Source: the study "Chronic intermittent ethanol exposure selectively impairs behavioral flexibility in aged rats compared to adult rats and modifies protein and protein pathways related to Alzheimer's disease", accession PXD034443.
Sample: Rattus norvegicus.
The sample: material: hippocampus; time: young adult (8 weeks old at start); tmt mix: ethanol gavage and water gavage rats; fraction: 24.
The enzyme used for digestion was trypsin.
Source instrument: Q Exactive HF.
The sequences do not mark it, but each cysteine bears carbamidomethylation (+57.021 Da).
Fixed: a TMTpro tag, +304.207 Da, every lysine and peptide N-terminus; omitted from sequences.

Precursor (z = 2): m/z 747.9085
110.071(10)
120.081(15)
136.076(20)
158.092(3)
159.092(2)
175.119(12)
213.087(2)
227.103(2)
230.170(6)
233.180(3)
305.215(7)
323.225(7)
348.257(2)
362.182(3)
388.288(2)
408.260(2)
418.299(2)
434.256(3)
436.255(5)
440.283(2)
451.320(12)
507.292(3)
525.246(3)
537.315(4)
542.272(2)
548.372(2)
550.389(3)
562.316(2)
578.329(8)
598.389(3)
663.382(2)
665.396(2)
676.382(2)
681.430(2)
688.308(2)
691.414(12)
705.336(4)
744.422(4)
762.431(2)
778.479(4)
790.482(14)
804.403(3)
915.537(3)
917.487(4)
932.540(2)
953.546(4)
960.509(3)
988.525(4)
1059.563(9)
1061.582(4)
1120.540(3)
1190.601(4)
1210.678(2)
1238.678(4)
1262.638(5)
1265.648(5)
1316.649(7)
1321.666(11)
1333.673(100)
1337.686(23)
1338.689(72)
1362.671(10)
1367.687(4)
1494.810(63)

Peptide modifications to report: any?
None to report.

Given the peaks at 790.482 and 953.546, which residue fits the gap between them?
The interval measures 163.064 and matches tyrosine (Y), residue mass 163.063.

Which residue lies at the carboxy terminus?
It is arginine (R).

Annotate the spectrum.
175.119 = y(1) +R, 542.272 = y(4) +YGF, 705.336 = y(5) +Y, 804.403 = y(6) +V, 917.487 = y(7) +L, 988.525 = y(8) +A, 1059.563 = y(9) +A, 436.255 = b(1) +M, 507.292 = b(2) +A, 578.329 = b(3) +A, 691.414 = b(4) +L, 790.482 = b(5) +V, 953.546 = b(6) +Y, 158.092 = y(1)-17, 362.182 = y(3)-17, 525.246 = y(4)-17, 688.308 = y(5)-17, 408.260 = a(1), 1494.810 = p, 120.081 = F immonium, 136.076 = Y immonium, 305.215 = whole tag

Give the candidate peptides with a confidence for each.
MAALVYYGFR (prob. 99%)

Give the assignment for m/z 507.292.
What appears at m/z 507.292 is b(2), namely the first 2 residues (MA), charge 1+.

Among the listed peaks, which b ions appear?
b1, b2, b3, b4, b5 and b6.